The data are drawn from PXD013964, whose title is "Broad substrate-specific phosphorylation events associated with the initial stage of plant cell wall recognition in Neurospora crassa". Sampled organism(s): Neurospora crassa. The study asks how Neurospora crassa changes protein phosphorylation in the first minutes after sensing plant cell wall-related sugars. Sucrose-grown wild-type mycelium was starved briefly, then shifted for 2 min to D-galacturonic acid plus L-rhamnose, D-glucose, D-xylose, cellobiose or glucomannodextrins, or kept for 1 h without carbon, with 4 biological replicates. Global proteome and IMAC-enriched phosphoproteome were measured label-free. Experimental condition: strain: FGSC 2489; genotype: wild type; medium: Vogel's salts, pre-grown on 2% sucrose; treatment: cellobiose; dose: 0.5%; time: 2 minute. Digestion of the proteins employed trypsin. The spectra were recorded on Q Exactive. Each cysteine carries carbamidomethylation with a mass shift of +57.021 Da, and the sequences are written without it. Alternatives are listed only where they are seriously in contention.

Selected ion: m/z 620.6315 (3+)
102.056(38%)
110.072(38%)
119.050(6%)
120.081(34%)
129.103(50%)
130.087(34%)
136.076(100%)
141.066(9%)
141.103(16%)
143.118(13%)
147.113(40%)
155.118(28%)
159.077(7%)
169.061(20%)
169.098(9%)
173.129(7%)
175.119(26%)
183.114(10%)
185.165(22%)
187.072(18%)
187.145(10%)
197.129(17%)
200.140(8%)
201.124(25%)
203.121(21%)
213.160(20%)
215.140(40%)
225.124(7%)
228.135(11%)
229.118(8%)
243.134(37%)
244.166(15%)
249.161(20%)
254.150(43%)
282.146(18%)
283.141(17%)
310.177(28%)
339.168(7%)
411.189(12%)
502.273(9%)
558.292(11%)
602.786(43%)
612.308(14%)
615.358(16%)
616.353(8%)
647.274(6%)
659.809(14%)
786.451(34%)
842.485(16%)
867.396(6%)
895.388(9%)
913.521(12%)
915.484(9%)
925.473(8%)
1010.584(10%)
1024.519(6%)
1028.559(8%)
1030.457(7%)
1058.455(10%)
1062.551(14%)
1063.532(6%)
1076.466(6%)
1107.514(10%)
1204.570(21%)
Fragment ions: {"y1": 147.113, "y2": 310.177, "y4": 558.292, "y8": 1107.514, "y9": 1204.570, "y9^2": 602.786, "y10^2": 659.809, "b2": 187.072, "y1-18": 129.103, "y1-17": 130.087, "b2-18": 169.061, "b3-18": 282.146, "b4-18": 411.189, "a1": 102.056, "a2": 159.077, "F immonium": 120.081, "Y immonium": 136.076}
Possible sequences:
1) EGIELNPYDRDTFYK, firm
Modified residues: none | Molecular formula: C84H122N20O28 | Theoretical neutral mass: 1858.8737 Da | Cleavages seen: 7 of 14 | Source protein: 12-oxophytodienoate reductase 1 (mig-3, Q7RWB4)